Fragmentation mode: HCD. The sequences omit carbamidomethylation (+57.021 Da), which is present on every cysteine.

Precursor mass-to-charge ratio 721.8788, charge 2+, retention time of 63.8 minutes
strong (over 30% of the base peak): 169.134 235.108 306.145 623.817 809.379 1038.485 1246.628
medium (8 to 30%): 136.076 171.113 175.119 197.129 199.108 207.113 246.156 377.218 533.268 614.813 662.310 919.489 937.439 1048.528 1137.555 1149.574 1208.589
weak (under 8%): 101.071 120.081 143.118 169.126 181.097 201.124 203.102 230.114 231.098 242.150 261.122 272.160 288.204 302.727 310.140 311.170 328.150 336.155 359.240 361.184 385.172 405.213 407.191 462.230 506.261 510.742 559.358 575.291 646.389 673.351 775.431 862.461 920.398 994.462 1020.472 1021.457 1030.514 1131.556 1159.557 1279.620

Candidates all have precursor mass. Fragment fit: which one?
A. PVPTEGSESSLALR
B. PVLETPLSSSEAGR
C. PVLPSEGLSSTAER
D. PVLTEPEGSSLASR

A = PVPTEGSESSLALR.

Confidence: near certain
Peak identities: 169.13 a2; 171.11 int(PT-CO); 175.12 y1; 181.10 int(PT-H2O); 197.13 b2; 199.11 int(PT); 201.12 int(SL); 203.10 int(TE-CO); 231.10 int(TE); 272.16 int(SLA); 288.20 y2; 310.14 int(PTE-H2O); 328.15 int(PTE); 359.24 y3; 377.22 b4-H2O; 385.17 int(PTEG); 506.26 b5-H2O; 559.36 y5; 575.29 y11^2; 614.81 y12-H2O^2; 623.82 y12^2; 646.39 y6; 673.35 y13^2; 775.43 y7; 862.46 y8; 919.49 y9; 1030.51 y10-H2O; 1048.53 y10; 1131.56 y11-H2O; 1149.57 y11; 1246.63 y12